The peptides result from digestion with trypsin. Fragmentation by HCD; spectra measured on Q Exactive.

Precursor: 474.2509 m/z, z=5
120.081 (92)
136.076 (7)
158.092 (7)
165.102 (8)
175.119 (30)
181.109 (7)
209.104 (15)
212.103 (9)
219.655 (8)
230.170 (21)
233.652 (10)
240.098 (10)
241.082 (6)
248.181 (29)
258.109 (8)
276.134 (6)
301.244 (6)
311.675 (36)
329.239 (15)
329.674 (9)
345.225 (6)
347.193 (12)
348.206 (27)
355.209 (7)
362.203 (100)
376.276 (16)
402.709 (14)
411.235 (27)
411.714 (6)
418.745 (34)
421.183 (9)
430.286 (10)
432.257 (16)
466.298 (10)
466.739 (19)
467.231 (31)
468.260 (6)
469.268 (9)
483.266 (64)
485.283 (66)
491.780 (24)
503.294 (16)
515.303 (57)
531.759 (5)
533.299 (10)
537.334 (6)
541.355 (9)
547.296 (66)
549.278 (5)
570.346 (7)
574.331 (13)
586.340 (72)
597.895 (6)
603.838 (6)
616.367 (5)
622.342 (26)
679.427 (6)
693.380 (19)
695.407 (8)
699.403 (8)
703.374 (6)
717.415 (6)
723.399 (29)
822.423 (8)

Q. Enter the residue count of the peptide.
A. Number of residues: 19.

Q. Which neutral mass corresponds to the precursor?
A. 2366.218 Da = 5 × (m/z − 1.00728).

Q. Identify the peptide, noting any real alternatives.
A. [TMT6plex]-GLDAHLEQIFQEAHGM[Oxidation]VAR [good]

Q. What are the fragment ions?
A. F immonium = 120.081, y1-NH3 = 158.092, y1 = 175.119, internal AH-CO = 181.109, internal AH = 209.104, intact tag = 230.170, internal EQ-H2O = 240.098, internal EQ = 258.109, internal FQ = 276.134, y3 = 345.225, b5(2+) = 362.203, b6(2+) = 418.745, b7(2+) = 483.266, y5-CH4SO = 485.283, b3 = 515.303, b8(2+) = 547.296, y5 = 549.278, b4 = 586.340, b9(2+) = 603.838, y6-CH4SO = 622.342, y7-CH4SO = 693.380, a5 = 695.407, b5 = 723.399, y8-CH4SO = 822.423

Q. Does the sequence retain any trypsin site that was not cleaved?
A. No missed sites.

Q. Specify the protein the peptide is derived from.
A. Spectrin beta chain, erythrocytic (SPTB, P11277), residues 688 to 706.